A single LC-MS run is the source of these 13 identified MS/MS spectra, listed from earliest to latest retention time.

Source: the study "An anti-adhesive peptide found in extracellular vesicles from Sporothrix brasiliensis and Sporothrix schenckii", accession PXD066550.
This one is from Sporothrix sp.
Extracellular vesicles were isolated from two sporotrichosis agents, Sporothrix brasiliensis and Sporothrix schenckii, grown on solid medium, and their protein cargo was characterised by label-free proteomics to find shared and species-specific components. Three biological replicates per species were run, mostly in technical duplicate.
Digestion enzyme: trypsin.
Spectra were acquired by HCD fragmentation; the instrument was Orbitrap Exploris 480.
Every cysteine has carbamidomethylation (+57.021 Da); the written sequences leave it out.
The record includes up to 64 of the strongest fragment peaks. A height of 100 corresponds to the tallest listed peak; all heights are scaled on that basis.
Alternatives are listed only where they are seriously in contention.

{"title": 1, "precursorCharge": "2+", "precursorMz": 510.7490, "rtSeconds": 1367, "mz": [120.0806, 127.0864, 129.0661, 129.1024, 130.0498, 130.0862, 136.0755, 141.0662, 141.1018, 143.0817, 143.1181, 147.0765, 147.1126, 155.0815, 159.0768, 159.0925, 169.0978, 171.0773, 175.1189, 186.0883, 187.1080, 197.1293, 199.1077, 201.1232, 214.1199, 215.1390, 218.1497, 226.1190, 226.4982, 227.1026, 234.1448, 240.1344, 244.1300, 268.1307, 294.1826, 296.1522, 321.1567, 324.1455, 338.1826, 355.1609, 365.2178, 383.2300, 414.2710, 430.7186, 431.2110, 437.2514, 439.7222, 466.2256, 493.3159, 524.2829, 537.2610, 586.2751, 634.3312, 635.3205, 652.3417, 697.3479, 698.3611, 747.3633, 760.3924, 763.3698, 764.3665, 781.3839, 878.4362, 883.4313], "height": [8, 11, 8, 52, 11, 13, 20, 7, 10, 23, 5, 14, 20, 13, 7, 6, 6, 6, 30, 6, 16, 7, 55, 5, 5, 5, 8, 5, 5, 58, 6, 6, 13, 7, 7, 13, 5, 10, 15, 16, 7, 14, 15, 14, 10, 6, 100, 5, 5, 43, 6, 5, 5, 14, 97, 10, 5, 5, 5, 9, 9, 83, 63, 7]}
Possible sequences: {"HWAAAYSSK": "90%"}
Annotated peaks: 129.1024 is y1-18, 130.0862 is y1-17, 136.0755 is Y immonium, 147.1126 is y1, 159.0925 is W immonium, 234.1448 is y2, 296.1522 is a2, 324.1455 is b2, 466.2256 is b4, 537.2610 is b5, 697.3479 is y7, 883.4313 is y8

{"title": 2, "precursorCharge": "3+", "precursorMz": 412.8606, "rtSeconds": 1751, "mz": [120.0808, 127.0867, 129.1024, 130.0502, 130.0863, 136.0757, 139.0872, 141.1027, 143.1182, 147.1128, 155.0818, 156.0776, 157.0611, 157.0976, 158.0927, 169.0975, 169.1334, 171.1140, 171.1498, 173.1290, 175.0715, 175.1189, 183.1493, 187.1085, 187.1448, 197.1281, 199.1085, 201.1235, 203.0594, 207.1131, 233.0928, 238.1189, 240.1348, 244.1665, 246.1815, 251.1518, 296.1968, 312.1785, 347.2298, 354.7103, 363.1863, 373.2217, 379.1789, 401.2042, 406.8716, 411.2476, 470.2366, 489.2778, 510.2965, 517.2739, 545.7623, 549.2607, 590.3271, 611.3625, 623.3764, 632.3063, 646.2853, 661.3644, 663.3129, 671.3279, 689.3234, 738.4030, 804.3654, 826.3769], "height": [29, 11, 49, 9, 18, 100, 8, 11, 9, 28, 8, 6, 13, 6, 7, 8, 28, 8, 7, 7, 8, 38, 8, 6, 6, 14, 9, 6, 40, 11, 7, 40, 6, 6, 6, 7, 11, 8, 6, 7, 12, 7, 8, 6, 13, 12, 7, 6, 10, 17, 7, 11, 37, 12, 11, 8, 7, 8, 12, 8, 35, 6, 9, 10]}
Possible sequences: {"TPAYDGFGHGSK": "90%"}
Annotated peaks: 120.0808 is F immonium, 129.1024 is y1-18, 130.0863 is y1-17, 136.0757 is Y immonium, 147.1128 is y1, 171.1140 is a2, 199.1085 is b2, 379.1789 is y11^3, 632.3063 is y6, 671.3279 is y7-18, 689.3234 is y7, 804.3654 is y8

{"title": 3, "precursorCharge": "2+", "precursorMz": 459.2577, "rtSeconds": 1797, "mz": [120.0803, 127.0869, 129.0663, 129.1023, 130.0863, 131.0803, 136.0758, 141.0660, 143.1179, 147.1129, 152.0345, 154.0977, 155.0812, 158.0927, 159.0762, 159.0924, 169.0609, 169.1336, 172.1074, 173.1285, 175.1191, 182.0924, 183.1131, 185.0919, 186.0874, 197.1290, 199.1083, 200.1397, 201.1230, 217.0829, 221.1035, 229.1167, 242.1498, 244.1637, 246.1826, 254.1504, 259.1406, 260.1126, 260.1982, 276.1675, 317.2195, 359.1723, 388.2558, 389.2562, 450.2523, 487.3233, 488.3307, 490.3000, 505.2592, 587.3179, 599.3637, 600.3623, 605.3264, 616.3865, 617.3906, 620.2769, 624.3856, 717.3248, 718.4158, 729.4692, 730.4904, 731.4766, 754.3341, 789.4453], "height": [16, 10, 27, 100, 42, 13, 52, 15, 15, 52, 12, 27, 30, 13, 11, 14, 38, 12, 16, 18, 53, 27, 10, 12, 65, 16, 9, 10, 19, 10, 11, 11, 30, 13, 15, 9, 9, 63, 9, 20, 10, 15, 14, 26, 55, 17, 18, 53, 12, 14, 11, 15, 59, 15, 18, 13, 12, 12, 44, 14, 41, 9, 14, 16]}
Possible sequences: {"QALDTITR": "99%"}
Annotated peaks: 158.0927 is y1-17, 172.1074 is a2, 175.1191 is y1, 182.0924 is b2-18, 259.1406 is y2-17, 276.1675 is y2, 389.2562 is y3, 450.2523 is prec-18^2, 490.3000 is y4, 587.3179 is y5-18, 605.3264 is y5, 718.4158 is y6, 789.4453 is y7

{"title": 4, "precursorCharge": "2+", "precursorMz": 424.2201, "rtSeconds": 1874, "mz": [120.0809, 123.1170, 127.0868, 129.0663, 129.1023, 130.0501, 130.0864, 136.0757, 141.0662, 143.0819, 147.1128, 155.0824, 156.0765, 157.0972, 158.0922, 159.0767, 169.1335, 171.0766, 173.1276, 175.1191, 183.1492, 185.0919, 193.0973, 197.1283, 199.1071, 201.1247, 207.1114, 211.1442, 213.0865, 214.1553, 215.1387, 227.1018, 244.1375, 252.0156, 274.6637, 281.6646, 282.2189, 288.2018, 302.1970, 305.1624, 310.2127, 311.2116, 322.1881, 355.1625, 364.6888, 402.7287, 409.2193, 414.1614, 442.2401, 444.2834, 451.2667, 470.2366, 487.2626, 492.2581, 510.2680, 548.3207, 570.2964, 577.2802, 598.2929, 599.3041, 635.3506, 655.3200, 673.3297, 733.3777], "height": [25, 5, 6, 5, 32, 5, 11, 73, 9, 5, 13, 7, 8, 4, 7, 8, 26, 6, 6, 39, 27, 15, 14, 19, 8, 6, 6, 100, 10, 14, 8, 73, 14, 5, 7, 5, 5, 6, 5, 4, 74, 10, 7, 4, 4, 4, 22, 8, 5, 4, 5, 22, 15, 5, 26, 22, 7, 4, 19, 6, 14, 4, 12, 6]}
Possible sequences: {"DPSPYLR": "98%"}
Annotated peaks: 136.0757 is Y immonium, 158.0922 is y1-17, 175.1191 is y1, 185.0919 is a2, 213.0865 is b2, 274.6637 is y4^2, 288.2018 is y2, 451.2667 is y3, 548.3207 is y4, 635.3506 is y5

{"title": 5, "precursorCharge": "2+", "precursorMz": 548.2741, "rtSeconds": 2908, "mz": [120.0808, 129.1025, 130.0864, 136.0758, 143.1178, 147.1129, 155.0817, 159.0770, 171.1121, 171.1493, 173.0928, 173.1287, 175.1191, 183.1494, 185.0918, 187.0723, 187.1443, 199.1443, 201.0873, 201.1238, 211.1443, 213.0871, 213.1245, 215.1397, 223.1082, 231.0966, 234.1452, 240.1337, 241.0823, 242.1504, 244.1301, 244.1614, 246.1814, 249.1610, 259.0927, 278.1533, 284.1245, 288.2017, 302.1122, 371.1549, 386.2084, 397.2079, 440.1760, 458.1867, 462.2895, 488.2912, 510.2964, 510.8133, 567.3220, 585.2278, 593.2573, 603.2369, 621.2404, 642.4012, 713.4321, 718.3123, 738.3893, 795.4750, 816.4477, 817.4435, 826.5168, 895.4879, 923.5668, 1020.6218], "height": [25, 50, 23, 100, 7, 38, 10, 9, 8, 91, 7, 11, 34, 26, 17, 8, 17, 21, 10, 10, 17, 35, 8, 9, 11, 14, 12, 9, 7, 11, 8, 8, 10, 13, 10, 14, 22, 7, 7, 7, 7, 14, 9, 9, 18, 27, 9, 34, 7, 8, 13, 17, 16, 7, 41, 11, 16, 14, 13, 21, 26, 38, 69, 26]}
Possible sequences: {"EEVSYPIMK": "98%"}
Annotated peaks: 129.1025 is y1-18, 130.0864 is y1-17, 136.0758 is Y immonium, 147.1129 is y1, 231.0966 is a2, 241.0823 is b2-18, 259.0927 is b2, 278.1533 is y2, 488.2912 is y4, 738.3893 is y6

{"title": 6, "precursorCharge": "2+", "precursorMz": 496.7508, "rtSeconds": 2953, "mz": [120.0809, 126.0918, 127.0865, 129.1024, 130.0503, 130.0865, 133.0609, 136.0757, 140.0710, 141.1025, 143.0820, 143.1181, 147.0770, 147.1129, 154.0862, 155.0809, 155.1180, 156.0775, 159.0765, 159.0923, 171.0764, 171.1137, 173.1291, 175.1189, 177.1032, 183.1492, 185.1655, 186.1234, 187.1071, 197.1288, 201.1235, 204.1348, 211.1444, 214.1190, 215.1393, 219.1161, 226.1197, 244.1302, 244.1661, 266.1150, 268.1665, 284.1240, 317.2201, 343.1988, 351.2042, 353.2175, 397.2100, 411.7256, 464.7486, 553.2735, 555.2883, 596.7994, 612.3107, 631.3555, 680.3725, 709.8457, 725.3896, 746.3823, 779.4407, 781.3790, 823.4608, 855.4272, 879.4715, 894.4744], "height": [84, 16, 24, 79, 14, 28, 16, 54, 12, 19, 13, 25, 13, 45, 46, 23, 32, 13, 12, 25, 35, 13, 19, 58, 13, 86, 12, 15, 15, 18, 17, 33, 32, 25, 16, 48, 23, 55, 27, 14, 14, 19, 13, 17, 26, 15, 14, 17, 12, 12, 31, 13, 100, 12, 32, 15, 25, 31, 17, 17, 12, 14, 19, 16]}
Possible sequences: {"M[+15.9949]VDAGWLGK": "90%"}
Annotated peaks: 129.1024 is y1-18, 130.0865 is y1-17, 147.1129 is y1, 159.0923 is W immonium, 186.1234 is y2-18, 187.1071 is y2-17, 204.1348 is y2, 219.1161 is a2, 317.2201 is y3, 464.7486 is prec-64^2, 631.3555 is y6, 746.3823 is y7

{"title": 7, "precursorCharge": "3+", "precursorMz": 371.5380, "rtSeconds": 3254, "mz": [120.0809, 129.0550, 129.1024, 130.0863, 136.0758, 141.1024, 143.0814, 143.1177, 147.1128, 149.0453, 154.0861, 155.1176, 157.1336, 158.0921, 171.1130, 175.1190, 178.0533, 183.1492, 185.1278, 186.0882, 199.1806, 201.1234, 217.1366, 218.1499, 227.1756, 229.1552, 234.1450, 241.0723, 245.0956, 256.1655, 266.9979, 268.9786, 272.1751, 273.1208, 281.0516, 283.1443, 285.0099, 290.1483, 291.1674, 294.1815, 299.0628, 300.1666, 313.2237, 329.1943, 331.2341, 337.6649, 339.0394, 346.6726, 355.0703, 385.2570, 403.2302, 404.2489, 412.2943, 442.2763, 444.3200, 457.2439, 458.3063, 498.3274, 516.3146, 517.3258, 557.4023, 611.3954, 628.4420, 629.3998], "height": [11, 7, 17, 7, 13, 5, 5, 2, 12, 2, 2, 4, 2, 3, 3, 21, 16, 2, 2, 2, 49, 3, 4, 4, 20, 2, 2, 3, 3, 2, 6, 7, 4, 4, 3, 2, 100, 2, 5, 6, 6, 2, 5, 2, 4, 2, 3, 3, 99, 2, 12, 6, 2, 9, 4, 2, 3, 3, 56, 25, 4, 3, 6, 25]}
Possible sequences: {"KLAVDEYFK": "90%"}
Annotated peaks: 120.0809 is F immonium, 129.1024 is y1-18, 130.0863 is y1-17, 136.0758 is Y immonium, 147.1128 is y1, 294.1815 is y2, 313.2237 is b3, 412.2943 is b4, 457.2439 is y3

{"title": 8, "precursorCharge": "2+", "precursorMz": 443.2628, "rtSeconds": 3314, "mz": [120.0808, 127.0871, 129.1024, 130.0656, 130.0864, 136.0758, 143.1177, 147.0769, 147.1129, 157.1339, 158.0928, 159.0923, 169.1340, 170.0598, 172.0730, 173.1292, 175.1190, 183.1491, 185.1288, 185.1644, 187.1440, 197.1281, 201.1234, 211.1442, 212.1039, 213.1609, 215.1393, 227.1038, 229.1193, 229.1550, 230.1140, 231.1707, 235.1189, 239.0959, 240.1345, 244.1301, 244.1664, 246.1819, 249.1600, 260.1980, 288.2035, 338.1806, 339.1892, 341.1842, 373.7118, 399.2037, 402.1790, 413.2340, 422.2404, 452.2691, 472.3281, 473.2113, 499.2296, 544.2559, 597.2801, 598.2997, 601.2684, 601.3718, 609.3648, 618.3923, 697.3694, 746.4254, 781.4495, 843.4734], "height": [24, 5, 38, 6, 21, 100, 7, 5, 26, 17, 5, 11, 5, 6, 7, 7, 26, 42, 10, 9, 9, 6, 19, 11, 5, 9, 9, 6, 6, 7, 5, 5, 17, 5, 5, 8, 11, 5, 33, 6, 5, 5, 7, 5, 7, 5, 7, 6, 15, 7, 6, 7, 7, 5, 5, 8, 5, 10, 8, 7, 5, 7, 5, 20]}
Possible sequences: {"NGLEAIIR": "90%"}
Annotated peaks: 158.0928 is y1-17, 172.0730 is b2, 175.1190 is y1, 288.2035 is y2, 472.3281 is y4, 601.3718 is y5

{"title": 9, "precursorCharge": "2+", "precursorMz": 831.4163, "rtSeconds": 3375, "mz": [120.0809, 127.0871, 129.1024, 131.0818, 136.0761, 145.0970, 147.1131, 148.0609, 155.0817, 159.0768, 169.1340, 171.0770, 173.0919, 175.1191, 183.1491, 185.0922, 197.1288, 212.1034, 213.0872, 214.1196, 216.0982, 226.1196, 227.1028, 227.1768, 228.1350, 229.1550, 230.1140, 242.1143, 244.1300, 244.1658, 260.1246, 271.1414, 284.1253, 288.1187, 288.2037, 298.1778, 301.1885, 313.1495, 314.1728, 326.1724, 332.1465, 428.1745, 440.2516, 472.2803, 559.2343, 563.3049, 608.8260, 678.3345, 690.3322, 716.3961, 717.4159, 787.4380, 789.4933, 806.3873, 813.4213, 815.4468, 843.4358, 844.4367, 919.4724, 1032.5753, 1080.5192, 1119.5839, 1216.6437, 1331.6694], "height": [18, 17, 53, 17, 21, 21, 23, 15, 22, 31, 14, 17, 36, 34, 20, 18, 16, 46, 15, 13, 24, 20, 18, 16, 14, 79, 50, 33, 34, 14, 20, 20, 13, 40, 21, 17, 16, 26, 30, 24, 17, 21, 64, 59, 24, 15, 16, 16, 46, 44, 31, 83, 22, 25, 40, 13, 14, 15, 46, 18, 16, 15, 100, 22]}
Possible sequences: {"SATADPSILQDSDTIK": "99%"}
Annotated peaks: 129.1024 is y1-18, 131.0818 is a2, 147.1131 is y1, 159.0768 is b2, 226.1196 is int. ATA-18, 242.1143 is b3-18, 244.1300 is int. ATA, 260.1246 is b3, 284.1253 is int. ADP, 288.1187 is int. TAD, 298.1778 is int. PSI, 313.1495 is b4-18, 428.1745 is b5-18, 563.3049 is y5, 608.8260 is y11^2, 678.3345 is y6, 806.3873 is y7, 919.4724 is y8, 1119.5839 is y10, 1216.6437 is y11, 1331.6694 is y12

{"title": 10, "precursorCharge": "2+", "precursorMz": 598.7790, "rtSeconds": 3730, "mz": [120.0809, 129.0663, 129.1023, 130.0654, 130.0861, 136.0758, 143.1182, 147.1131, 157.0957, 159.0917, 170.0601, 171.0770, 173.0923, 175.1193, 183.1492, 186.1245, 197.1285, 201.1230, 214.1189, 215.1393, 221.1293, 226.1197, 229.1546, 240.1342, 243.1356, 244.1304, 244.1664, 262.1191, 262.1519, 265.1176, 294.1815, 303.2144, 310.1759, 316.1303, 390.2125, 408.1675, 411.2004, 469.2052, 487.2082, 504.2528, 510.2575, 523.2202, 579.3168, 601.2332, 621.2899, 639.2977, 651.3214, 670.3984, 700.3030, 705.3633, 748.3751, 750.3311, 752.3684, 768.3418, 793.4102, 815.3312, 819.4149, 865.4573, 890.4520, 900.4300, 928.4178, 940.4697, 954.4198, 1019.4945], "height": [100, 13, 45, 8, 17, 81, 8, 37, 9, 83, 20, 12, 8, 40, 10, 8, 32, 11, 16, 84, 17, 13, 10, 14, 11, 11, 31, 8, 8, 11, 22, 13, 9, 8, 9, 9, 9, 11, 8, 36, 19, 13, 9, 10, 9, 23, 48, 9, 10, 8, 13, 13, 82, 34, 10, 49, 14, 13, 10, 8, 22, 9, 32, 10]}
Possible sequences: {"EIWEESEFK": "99%"}
Annotated peaks: 120.0809 is F immonium, 129.1023 is y1-18, 130.0861 is y1-17, 147.1131 is y1, 159.0917 is W immonium, 215.1393 is a2, 243.1356 is b2, 294.1815 is y2, 411.2004 is b3-18, 469.2052 is y7-17^2, 510.2575 is y4, 621.2899 is y5-18, 639.2977 is y5, 750.3311 is y6-18, 768.3418 is y6, 954.4198 is y7
Likely interfering peptide: YEGHNVDILTFNQSR (3+), giving 175.1193 is y1, 262.1519 is y2, 390.2125 is y3, 504.2528 is y4, 601.2332 is b5, 651.3214 is y5, 700.3030 is b6, 752.3684 is y6, 815.3312 is b7, 865.4573 is y7, 928.4178 is b8

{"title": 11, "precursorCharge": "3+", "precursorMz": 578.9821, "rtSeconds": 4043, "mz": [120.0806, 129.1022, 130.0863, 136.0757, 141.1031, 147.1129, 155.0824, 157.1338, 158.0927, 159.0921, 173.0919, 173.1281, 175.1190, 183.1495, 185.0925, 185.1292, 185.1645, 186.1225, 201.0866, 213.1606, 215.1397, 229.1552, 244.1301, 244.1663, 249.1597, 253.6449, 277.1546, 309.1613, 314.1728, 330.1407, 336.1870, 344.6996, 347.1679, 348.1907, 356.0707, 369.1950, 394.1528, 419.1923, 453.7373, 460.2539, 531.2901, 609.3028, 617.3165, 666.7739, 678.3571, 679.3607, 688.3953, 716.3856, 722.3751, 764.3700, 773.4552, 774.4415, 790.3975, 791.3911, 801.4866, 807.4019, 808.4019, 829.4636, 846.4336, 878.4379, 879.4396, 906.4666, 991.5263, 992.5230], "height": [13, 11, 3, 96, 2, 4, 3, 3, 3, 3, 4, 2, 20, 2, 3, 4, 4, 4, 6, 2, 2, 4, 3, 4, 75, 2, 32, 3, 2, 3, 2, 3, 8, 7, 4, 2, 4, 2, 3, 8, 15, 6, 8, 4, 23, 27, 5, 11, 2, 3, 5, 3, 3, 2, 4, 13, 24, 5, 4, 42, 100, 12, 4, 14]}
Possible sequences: {"FRGQQVLPSIGFGSNK": "90%"}
Annotated peaks: 120.0806 is F immonium, 129.1022 is y1-18, 130.0863 is y1-17, 147.1129 is y1, 244.1301 is y2-17, 309.1613 is b5^2, 348.1907 is y3, 453.7373 is y9^2, 609.3028 is y6, 617.3165 is b5, 679.3607 is y13-17^2, 716.3856 is b6, 722.3751 is y7, 829.4636 is b7, 906.4666 is y9
Likely interfering peptide: YLAEFAIGDR (2+), giving 175.1190 is y1, 277.1546 is b2, 347.1679 is y3, 460.2539 is y4, 531.2901 is y5, 678.3571 is y6, 807.4019 is y7, 878.4379 is y8, 991.5263 is y9

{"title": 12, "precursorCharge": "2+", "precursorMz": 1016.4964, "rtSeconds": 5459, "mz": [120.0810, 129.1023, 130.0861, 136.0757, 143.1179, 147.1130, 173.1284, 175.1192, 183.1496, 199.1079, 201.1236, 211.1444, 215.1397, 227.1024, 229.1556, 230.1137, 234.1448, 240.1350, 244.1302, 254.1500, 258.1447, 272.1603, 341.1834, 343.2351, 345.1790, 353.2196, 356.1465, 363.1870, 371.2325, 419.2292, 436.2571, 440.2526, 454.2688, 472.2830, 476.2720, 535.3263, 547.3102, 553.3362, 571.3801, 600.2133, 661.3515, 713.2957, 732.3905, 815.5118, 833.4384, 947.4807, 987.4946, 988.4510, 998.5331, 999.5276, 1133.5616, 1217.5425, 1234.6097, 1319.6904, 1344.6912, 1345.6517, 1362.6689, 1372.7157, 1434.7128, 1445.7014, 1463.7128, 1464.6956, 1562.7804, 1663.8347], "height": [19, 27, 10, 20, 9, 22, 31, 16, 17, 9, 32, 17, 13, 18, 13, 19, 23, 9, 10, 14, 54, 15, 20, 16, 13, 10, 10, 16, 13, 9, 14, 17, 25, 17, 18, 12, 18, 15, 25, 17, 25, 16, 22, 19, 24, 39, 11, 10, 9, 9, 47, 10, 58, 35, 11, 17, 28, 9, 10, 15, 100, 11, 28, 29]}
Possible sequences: {"LPEEEDPDEYPFPLTLK": "90%"}
Annotated peaks: 120.0810 is F immonium, 129.1023 is y1-18, 130.0861 is y1-17, 136.0757 is Y immonium, 147.1130 is y1, 183.1496 is a2, 211.1444 is b2, 343.2351 is y3-18, 571.3801 is y5, 713.2957 is b6, 815.5118 is y7, 1319.6904 is y11, 1434.7128 is y12

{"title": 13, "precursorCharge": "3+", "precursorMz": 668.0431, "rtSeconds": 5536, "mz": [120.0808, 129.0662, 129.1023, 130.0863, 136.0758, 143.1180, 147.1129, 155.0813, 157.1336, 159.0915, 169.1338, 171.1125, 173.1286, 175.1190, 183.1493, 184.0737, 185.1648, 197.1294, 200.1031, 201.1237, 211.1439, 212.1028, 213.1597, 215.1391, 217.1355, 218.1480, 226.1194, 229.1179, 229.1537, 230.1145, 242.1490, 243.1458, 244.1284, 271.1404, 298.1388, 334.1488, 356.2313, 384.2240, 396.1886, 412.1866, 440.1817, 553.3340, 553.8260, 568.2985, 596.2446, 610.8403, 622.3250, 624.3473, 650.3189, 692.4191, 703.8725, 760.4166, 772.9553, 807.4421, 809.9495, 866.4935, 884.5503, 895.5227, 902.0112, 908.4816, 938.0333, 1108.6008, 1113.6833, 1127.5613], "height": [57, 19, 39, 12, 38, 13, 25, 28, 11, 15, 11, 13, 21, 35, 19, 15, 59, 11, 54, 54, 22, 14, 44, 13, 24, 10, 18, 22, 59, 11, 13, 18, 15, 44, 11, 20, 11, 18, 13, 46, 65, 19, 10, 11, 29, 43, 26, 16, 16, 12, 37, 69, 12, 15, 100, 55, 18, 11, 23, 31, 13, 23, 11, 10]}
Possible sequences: {"GAAAIVLADDRFSSIVAAVR": "90%"}
Annotated peaks: 120.0808 is F immonium, 129.0662 is b2, 175.1190 is y1, 200.1031 is b3, 242.1490 is int. VAA, 243.1458 is a4, 271.1404 is b4, 356.2313 is a5, 384.2240 is b5, 610.8403 is y11^2, 703.8725 is y13^2, 760.4166 is y14^2, 809.9495 is y15^2, 866.4935 is y16^2, 902.0112 is y17^2